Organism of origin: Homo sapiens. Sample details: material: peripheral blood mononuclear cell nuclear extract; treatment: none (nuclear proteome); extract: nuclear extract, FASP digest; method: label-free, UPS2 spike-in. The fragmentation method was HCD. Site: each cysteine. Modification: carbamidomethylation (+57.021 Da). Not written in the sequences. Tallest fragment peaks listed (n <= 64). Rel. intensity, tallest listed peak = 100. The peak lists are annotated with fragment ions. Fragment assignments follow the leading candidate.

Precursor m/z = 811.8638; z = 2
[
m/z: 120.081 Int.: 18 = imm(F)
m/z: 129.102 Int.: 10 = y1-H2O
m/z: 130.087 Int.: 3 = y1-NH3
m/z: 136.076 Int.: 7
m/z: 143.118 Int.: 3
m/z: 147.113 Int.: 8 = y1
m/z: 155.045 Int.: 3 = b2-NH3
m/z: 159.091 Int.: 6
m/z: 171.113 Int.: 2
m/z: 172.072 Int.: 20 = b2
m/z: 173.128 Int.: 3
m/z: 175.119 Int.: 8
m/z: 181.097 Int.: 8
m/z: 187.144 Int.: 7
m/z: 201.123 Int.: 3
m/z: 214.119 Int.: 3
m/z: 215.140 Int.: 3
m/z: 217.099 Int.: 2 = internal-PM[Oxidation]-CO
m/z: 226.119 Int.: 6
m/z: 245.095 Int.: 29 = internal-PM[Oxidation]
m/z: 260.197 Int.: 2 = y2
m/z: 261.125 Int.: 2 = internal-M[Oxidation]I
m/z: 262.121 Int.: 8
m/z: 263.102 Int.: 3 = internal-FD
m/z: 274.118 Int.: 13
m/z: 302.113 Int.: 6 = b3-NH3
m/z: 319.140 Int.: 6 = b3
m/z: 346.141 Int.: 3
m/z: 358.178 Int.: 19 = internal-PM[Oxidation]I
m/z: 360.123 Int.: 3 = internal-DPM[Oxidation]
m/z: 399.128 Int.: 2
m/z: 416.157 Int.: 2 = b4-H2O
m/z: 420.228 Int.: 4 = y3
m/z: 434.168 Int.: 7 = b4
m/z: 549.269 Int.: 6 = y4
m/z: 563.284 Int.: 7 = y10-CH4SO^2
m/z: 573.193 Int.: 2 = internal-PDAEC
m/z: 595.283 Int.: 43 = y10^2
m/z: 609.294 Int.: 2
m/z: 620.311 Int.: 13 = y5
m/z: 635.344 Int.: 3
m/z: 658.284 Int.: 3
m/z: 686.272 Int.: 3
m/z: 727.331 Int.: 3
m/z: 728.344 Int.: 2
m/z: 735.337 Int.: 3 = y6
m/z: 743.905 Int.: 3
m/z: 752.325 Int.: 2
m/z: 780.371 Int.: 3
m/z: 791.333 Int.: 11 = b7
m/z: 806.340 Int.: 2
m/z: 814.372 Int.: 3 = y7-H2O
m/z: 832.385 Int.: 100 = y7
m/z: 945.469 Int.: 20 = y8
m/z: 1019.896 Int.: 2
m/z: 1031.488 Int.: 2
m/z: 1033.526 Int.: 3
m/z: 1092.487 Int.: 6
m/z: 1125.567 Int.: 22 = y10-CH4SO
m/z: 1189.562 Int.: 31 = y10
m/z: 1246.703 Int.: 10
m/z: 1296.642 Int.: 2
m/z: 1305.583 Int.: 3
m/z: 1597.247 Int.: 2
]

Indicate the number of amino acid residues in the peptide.
The peptide is 14 residues long.

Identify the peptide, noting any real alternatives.
GNFDPM[Oxidation]IPDAECLK
ID confidence: 0.99

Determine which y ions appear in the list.
y1, y2, y3, y4, y5, y6, y7, y8 and y10.

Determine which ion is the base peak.
That's y7 at m/z 832.385, in other words the last 7 residues (PDAECLK), charge 1+.

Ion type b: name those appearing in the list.
b2, b3, b4 and b7.

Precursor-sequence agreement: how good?
That is an error of +0.9 ppm, since the calculated m/z is 811.8631.